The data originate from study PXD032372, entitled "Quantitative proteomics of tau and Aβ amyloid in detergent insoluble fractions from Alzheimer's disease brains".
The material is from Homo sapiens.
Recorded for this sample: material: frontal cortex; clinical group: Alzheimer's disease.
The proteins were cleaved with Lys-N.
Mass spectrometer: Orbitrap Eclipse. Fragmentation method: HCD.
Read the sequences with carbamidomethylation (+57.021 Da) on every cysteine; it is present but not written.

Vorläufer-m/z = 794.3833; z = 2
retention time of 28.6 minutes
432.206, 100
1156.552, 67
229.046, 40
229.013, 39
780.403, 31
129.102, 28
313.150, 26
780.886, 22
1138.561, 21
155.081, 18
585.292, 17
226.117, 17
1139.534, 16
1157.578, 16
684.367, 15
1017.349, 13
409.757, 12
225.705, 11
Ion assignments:
155.08,int PG
226.12,int PGA
313.15,b3-NH3
432.21,y5
585.29,b6
684.37,b7
1138.56,b12-H2O
1139.53,b12-NH3
1156.55,b12
Peptide: KSNPSAVAGNETPGAST (60%)
Precursor neutral mass: 1586.752 Da